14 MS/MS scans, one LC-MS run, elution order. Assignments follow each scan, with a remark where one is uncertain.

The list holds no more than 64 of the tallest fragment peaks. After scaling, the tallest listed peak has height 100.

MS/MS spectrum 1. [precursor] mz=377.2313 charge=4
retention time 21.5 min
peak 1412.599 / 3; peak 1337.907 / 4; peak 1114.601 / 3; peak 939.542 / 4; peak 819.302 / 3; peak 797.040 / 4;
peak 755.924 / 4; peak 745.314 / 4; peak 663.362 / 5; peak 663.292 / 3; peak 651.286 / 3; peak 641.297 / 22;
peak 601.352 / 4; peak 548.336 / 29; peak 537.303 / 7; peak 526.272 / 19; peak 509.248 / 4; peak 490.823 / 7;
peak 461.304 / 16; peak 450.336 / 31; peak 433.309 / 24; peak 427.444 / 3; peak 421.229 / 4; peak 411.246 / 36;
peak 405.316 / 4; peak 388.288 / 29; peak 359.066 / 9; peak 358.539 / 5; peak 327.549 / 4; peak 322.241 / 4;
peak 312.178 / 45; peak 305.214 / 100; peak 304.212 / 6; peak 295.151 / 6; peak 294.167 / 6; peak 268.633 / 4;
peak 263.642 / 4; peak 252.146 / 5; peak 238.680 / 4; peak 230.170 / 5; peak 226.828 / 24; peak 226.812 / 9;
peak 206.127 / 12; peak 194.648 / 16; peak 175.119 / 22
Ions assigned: 175.119 [y1]; 312.178 [y2]; 411.246 [y3]; 206.127 [y3^2]; 526.272 [y4]; 263.642 [y4^2]; 641.297 [y5]; 537.303 [y6^2]; 358.539 [y6^3]; 433.309 [b1]; 490.823 [b3^2]; 327.549 [b3^3]; 548.336 [b4^2]; 294.167 [y2-H2O]; 295.151 [y2-NH3]; 509.248 [y4-NH3]; 405.316 [a1]; 663.362 [int(K[TMTpro]DD)]; 305.214 [tag ion]
Plausible peptides:
* [TMTpro]-KK[TMTpro]DDVHR | 0.85
* K[TMTpro]K[TMTpro]DDVHR | 0.10

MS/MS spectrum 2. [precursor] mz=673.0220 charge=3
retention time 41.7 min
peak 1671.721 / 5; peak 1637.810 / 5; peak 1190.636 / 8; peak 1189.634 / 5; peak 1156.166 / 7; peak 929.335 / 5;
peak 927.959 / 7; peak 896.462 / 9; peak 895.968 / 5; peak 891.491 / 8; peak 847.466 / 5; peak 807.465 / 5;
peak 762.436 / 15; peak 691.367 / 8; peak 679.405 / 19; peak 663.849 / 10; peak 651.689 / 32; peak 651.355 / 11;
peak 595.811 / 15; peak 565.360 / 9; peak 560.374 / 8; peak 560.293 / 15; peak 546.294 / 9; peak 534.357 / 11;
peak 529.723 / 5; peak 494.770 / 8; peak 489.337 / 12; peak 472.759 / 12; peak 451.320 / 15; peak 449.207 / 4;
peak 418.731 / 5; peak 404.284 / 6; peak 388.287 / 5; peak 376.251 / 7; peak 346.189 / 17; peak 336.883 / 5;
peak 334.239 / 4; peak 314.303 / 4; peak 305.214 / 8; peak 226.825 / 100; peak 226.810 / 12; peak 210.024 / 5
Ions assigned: 451.320 [y1]; 565.360 [y2]; 679.405 [y4]; 691.367 [b3]; 346.189 [b3^2]; 891.491 [b5]; 494.770 [b6^2]; 560.293 [b7^2]; 1190.636 [b8]; 595.811 [b8^2]; 651.355 [prec-CH4SO^3]; 305.214 [tag ion]; 651.689 [prec-CH4SO^3 13C]
Plausible peptides:
* [TMTpro]-RDDVTPMAM[Oxidation]GGNK[TMTpro] via the M+1 peak | 0.99

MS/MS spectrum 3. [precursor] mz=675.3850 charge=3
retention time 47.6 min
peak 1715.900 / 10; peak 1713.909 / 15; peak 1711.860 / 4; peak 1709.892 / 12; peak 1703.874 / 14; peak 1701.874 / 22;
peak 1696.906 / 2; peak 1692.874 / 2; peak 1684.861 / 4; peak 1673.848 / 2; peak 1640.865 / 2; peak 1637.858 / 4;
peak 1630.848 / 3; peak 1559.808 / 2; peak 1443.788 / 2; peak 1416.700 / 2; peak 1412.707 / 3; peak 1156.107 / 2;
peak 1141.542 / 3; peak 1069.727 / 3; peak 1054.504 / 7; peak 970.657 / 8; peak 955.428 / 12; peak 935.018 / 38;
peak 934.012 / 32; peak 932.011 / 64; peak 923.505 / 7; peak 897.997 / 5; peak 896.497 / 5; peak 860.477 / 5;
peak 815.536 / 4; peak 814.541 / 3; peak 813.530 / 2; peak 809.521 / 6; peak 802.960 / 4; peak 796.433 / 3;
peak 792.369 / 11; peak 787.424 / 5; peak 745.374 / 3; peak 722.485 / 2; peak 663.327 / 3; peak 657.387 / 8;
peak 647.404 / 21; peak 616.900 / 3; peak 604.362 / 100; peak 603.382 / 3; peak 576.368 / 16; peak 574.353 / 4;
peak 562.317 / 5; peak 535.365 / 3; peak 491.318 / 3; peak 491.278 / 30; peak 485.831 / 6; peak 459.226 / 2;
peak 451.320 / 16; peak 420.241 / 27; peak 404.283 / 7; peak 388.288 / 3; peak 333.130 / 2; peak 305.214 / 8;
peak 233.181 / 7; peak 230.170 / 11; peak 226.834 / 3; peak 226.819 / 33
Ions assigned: 451.320 [y1]; 970.657 [y3]; 485.831 [y3^2]; 1069.727 [y4]; 535.365 [y4^2]; 616.900 [y5^2]; 802.960 [y8^2]; 420.241 [b1]; 663.327 [b3]; 792.369 [b4]; 955.428 [b5]; 1054.504 [b6]; 1141.542 [b7]; 787.424 [b8^2]; 305.214 [tag ion]
Plausible peptides:
* [TMTpro]-DS[Formyl]QEYVSK[TMTpro]K[TMTpro] | 0.90

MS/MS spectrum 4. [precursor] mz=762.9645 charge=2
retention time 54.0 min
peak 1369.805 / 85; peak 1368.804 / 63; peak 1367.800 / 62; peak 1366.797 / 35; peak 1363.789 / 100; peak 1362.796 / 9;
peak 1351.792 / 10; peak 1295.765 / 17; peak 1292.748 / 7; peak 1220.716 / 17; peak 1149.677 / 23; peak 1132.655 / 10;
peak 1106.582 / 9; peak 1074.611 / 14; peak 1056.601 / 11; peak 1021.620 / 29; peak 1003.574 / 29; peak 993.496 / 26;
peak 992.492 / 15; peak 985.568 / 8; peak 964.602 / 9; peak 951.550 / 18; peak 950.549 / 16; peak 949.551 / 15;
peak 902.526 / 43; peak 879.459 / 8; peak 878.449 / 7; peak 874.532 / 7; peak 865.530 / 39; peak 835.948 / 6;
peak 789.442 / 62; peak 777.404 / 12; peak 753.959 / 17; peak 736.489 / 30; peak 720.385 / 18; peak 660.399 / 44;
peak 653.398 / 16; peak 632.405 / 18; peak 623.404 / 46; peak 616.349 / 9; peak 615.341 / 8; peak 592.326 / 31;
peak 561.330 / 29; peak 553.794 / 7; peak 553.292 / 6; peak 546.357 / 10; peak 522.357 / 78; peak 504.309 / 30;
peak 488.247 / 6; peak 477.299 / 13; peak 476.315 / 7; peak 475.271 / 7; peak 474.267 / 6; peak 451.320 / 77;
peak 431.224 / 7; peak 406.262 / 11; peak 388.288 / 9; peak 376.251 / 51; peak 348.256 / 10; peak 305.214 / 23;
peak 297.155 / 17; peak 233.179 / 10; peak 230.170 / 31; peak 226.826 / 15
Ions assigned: 451.320 [y1]; 522.357 [y2]; 623.404 [y3]; 736.489 [y4]; 865.530 [y5]; 964.602 [y6]; 1021.620 [y7]; 1149.677 [y8]; 376.251 [b1]; 504.309 [b2]; 561.330 [b3]; 660.399 [b4]; 789.442 [b5]; 902.526 [b6]; 1003.574 [b7]; 1074.611 [b8]; 1132.655 [y8-NH3]; 985.568 [b7-H2O]; 1056.601 [b8-H2O]; 348.256 [a1]; 476.315 [a2]; 632.405 [a4]; 874.532 [a6]; 753.959 [prec-H2O^2]; 305.214 [tag ion]
Plausible peptides:
* [TMTpro]-AQGVQ[Deamidated]LTAK[TMTpro] | 0.99

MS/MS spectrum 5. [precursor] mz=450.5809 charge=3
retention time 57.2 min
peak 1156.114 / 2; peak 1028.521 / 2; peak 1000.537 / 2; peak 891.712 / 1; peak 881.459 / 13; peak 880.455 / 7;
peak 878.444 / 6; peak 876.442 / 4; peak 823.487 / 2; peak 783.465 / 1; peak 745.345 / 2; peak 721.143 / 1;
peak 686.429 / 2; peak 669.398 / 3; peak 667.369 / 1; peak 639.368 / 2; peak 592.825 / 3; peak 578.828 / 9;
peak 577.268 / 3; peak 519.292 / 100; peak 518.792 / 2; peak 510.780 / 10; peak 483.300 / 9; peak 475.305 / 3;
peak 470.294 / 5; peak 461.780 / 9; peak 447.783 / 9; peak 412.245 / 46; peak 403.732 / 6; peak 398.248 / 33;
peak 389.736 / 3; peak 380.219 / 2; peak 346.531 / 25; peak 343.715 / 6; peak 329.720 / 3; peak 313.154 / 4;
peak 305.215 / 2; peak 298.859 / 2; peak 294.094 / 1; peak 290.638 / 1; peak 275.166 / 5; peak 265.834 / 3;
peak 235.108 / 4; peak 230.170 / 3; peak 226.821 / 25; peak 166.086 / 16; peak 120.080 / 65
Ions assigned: 166.086 [y1]; 313.154 [y2]; 686.429 [b3]; 343.715 [b3^2]; 823.487 [b4]; 412.245 [b4^2]; 461.780 [b5^2]; 519.292 [b6^2]; 592.825 [b7^2]; 669.398 [b3-NH3]; 403.732 [b4-NH3^2]; 510.780 [b6-NH3^2]; 577.268 [int(PQHVD)]; 120.080 [imm. F]; 305.215 [tag ion]
Plausible peptides:
* [TMTpro]-RPQHVDFF | 0.98

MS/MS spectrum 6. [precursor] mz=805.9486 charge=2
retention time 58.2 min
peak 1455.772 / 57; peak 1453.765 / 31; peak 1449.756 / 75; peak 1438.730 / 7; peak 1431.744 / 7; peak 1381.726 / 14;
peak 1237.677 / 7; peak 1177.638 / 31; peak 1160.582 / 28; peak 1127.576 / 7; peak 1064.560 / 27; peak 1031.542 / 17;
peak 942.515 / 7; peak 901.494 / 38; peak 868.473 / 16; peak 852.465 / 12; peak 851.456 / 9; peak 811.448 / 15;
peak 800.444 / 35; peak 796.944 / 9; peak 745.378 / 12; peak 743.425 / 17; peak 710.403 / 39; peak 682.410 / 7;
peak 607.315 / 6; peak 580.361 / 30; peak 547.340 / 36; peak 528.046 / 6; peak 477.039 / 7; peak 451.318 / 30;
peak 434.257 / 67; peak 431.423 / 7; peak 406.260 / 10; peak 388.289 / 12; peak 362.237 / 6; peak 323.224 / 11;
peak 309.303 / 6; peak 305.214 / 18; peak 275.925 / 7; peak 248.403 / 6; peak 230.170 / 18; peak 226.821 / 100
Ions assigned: 451.318 [y1]; 580.361 [y2]; 743.425 [y3]; 800.444 [y4]; 901.494 [y5]; 1064.560 [y6]; 1177.638 [y7]; 434.257 [b1]; 547.340 [b2]; 710.403 [b3]; 811.448 [b4]; 868.473 [b5]; 1031.542 [b6]; 1160.582 [b7]; 406.260 [a1]; 682.410 [a3]; 796.944 [prec-H2O^2]; 305.214 [tag ion]
Plausible peptides:
* [TMTpro]-Q[Deamidated]LYTGYEK[TMTpro] | 0.99

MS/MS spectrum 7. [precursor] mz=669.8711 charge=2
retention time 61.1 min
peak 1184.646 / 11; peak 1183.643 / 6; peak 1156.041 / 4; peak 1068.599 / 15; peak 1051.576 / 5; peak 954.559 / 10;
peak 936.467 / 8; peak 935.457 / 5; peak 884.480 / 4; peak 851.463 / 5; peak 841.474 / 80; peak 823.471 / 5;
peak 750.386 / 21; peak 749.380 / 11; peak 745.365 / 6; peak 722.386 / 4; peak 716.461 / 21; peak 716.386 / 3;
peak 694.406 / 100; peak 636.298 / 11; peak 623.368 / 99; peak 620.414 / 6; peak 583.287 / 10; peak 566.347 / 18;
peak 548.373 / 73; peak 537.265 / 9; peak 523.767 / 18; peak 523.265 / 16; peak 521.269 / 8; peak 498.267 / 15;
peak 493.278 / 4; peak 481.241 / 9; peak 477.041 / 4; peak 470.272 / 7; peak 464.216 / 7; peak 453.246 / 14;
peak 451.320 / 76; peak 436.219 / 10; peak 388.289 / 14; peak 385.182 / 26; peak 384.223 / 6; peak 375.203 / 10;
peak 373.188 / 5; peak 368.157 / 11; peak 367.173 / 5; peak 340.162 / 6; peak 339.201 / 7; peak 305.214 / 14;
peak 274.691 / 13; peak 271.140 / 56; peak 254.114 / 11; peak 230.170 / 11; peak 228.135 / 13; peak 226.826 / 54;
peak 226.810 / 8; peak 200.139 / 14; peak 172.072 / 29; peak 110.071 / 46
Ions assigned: 451.320 [y1]; 566.347 [y2]; 623.368 [y3]; 694.406 [y4]; 841.474 [y5]; 954.559 [y6]; 1068.599 [y7]; 172.072 [b2]; 271.140 [b3]; 385.182 [b4]; 498.267 [b5]; 823.471 [y5-H2O]; 1051.576 [y7-NH3]; 254.114 [b3-NH3]; 367.173 [b4-H2O]; 368.157 [b4-NH3]; 481.241 [b5-NH3]; 470.272 [a5]; 200.139 [int(NL-CO)]; 228.135 [int(NL)]; 375.203 [int(NLF)]; 384.223 [int(GVNL)]; 305.214 [tag ion]
Plausible peptides:
* NGVNLFAGDK[TMTpro] | 0.99

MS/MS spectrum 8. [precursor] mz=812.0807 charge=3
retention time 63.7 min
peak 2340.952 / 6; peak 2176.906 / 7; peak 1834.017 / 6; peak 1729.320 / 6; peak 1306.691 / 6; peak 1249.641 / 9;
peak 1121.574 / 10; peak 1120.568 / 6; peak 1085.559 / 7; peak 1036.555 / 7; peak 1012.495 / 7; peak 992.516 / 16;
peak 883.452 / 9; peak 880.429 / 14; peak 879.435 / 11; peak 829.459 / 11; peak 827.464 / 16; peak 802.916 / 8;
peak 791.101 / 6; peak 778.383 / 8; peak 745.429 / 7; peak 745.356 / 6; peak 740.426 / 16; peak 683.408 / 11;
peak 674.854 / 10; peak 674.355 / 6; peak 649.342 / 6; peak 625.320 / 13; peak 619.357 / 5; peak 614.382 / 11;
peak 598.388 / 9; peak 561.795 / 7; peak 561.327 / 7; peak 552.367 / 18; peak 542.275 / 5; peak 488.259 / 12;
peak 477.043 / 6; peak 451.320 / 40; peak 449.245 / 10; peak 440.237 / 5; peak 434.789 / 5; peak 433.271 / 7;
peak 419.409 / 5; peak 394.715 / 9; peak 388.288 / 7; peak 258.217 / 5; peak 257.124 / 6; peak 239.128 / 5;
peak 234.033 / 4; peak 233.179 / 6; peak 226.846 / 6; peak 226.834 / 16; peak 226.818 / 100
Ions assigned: 451.320 [y1]; 598.388 [y2]; 745.429 [y3]; 1036.555 [y5]; 433.271 [b1]; 649.342 [b3]; 883.452 [b5]; 1012.495 [b6]; 802.916 [y11-NH3^2]
Plausible peptides:
* [TMTpro]-QESYAEAQVSYQM[Oxidation]FK[TMTpro] via the M+1 peak | 0.90
* [TMTpro]-QESYAESQVAYQM[Oxidation]FK[TMTpro] via the M+1 peak | 0.10

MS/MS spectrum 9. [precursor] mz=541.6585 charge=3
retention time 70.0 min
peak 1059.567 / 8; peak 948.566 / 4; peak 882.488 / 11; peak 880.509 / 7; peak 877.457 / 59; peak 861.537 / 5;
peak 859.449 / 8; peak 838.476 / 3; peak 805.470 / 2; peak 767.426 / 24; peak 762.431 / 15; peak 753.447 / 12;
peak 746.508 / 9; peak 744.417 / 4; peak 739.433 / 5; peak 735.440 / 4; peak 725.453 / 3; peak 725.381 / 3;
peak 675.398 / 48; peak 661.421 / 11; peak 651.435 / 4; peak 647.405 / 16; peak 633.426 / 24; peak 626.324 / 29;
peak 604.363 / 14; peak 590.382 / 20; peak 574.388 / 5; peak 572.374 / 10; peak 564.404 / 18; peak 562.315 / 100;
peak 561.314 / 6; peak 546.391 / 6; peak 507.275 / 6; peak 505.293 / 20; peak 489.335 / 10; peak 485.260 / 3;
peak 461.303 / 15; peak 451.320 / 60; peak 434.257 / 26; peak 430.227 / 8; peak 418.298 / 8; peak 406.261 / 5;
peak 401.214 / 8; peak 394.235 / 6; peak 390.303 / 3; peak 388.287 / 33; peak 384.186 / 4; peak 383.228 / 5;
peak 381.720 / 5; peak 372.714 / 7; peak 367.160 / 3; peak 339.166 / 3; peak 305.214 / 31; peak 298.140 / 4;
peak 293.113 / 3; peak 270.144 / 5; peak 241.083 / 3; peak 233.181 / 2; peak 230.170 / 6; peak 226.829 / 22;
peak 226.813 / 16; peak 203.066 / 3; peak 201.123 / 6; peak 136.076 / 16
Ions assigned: 451.320 [y1]; 564.404 [y2]; 633.426 [y3]; 746.508 [y4]; 861.537 [y5]; 948.566 [y6]; 434.257 [b1]; 505.293 [b2]; 562.315 [b3]; 675.398 [b4]; 762.431 [b5]; 877.457 [b6]; 1059.567 [b8]; 546.391 [y2-H2O]; 744.417 [b5-H2O]; 859.449 [b6-H2O]; 406.261 [a1]; 647.405 [a4]; 201.123 [int(LS)]; 203.066 [int(SD)]; 298.140 [int(DLS[Dehydrated])]; 305.214 [tag ion]
Plausible peptides:
* [TMTpro]-EAGLSDLS[Dehydrated]LK[TMTpro] | 0.85
* something else | 0.15

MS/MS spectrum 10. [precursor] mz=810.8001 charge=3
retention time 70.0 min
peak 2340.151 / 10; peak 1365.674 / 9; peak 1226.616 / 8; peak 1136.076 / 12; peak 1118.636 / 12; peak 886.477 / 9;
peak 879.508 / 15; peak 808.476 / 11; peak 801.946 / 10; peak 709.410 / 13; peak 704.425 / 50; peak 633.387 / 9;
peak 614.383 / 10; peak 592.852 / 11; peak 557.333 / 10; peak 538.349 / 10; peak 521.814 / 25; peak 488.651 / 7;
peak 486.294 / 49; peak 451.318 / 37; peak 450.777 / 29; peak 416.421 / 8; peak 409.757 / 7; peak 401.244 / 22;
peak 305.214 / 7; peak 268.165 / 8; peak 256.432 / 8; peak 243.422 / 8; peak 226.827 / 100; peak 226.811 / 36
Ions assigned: 451.318 [y1]; 709.410 [y3]; 808.476 [y4]; 879.508 [y5]; 1118.636 [y8]; 633.387 [b4]; 704.425 [b5]; 268.165 [int(APV)]; 305.214 [tag ion]
Plausible peptides:
* [TMTpro]-VSAAAPVAAAAAGPAAAVEEK[TMTpro] | 0.90

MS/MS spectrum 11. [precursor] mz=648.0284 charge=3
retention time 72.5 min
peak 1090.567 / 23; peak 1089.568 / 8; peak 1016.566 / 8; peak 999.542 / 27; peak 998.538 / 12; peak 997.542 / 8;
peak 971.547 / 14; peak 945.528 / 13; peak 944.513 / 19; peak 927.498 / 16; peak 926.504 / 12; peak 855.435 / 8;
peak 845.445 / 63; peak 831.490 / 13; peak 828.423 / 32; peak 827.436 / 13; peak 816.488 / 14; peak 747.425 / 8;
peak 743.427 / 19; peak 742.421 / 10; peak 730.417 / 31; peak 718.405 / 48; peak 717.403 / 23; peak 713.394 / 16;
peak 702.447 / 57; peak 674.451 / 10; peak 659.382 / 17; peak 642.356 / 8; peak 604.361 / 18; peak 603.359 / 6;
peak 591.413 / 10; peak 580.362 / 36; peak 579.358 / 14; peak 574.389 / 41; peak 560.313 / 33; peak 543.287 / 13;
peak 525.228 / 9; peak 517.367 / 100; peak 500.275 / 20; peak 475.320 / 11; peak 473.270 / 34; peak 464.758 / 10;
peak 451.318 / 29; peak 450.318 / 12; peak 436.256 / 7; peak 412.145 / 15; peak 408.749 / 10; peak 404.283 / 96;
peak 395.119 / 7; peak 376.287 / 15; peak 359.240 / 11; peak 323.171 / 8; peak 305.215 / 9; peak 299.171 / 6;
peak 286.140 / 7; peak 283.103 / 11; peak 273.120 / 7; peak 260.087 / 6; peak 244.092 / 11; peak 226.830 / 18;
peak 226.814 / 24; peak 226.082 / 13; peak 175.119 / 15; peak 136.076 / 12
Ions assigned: 175.119 [y1]; 359.240 [y3]; 560.313 [y5]; 659.382 [y6]; 730.417 [y7]; 827.436 [y8]; 926.504 [y9]; 997.542 [y10]; 404.283 [b1]; 517.367 [b2]; 574.389 [b3]; 702.447 [b4]; 816.488 [b5]; 945.528 [b6]; 1016.566 [b7]; 543.287 [y5-NH3]; 713.394 [y7-NH3]; 999.542 [b7-NH3]; 376.287 [a1]; 674.451 [a4]; 642.356 [prec-NH3^3]; 226.082 [int(NE-H2O)]; 244.092 [int(NE)]; 273.120 [int(SNA)]; 299.171 [int(IGQ)]; 305.215 [tag ion]
Plausible peptides:
* [TMTpro]-VIGQNEAVD[Dehydrated]AVSNAIR | 0.65
* something else | 0.35

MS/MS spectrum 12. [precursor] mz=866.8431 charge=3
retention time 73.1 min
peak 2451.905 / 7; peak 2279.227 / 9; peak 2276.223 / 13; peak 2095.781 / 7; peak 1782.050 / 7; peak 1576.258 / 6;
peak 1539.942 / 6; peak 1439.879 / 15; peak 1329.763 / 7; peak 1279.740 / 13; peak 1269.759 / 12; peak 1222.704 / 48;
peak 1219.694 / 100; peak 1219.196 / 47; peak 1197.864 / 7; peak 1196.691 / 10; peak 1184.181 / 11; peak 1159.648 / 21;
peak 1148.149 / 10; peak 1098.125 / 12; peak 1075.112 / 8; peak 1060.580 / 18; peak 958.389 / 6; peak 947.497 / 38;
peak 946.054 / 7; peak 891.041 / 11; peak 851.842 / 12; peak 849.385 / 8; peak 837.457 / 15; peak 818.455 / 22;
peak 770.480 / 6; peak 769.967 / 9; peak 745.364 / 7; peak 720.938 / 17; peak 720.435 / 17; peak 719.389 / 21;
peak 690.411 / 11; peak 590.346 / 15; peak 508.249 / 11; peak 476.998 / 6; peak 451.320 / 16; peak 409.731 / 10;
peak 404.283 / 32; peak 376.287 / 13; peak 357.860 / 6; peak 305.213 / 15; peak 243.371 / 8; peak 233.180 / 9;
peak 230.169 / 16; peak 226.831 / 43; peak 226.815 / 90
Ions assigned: 451.320 [y1]; 837.457 [y4]; 1269.759 [y5]; 1439.879 [y7]; 720.435 [y7^2]; 769.967 [y8^2]; 891.041 [y10^2]; 1098.125 [y14^2]; 404.283 [b1]; 590.346 [b3]; 719.389 [b4]; 818.455 [b5]; 947.497 [b6]; 1060.580 [b7]; 1159.648 [b8]; 1329.763 [b10]; 946.054 [b12^2]; 690.411 [y3-H2O]; 376.287 [a1]; 305.213 [tag ion]; 720.938 [y7^2 13C]
Plausible peptides:
* [TMTpro]-VGEEVEIVGIK[TMTpro]ET[Formyl]QK[TMTpro] | 0.90

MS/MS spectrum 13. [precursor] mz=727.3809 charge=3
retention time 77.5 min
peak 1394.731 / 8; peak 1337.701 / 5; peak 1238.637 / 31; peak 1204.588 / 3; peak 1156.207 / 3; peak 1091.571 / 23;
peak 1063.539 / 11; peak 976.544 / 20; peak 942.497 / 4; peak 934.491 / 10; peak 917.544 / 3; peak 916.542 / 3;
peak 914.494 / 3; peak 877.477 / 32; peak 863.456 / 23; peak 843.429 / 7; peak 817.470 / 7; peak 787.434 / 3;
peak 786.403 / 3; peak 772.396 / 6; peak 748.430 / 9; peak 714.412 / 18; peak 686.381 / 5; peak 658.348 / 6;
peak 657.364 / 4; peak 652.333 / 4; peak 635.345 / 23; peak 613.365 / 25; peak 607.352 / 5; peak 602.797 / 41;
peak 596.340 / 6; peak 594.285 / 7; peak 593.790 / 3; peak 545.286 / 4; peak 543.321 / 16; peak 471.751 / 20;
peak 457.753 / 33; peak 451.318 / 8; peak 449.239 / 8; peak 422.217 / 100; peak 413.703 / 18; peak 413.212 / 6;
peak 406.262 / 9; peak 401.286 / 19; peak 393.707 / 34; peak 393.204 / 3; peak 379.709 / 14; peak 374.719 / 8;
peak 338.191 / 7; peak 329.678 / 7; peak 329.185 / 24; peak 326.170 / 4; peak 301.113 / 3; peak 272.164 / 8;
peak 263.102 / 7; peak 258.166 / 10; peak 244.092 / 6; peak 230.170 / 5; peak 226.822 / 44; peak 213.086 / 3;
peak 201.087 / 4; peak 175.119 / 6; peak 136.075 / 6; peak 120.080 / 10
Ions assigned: 175.119 [y1]; 401.286 [y3]; 613.365 [y5]; 714.412 [y6]; 877.477 [y7]; 976.544 [y8]; 1091.571 [y9]; 1238.637 [y10]; 1337.701 [y11]; 1394.731 [y12]; 406.262 [b1]; 543.321 [b2]; 272.164 [b2^2]; 658.348 [b3]; 329.678 [b3^2]; 786.403 [b4]; 393.707 [b4^2]; 843.429 [b5]; 422.217 [b5^2]; 942.497 [b6]; 471.751 [b6^2]; 545.286 [b7^2]; 1204.588 [b8]; 602.797 [b8^2]; 652.333 [b9^2]; 596.340 [y5-NH3]; 413.212 [b5-H2O^2]; 413.703 [b5-NH3^2]; 593.790 [b8-H2O^2]; 594.285 [b8-NH3^2]; 914.494 [a6]; 213.086 [int(PD)]; 244.092 [int(N[Deamidated]Q)]; 263.102 [int(FD)]; 301.113 [int(N[Deamidated]QG)]; 326.170 [int(PDI)]; 120.080 [imm. F]; 136.075 [imm. Y]
Plausible peptides:
* [TMTpro]-THN[Deamidated]QGVFDVYTPDILR | 0.75
* [TMTpro]-THNQ[Deamidated]GVFDVYTPDILR | 0.25

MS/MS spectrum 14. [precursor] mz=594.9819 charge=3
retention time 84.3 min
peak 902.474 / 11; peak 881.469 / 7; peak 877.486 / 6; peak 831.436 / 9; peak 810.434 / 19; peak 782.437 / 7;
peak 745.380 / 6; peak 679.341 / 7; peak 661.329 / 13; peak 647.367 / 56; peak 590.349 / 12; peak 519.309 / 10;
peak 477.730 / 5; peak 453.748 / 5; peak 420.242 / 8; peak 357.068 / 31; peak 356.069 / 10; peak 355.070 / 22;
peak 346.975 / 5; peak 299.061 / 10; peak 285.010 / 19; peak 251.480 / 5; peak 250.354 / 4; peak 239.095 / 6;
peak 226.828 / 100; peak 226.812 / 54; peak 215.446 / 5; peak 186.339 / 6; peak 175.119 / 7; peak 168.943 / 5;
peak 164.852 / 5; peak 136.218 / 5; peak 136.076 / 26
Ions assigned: 175.119 [y1]; 661.329 [y5]; 831.436 [y7]; 902.474 [y8]; 420.242 [b1]; 519.309 [b2]; 590.349 [b3]; 647.367 [b4]; 810.434 [b5]; 881.469 [b6]; 782.437 [a5]; 136.076 [imm. Y]
Plausible peptides:
* [TMTpro]-DVAGYAAGLELFD[Dehydrated]R | 0.55
* [TMTpro]-DVAGYAAGLE[Dehydrated]LFDR | 0.30
* something else | 0.15

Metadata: The sample was digested using trypsin. Data acquired on Orbitrap Fusion Lumos.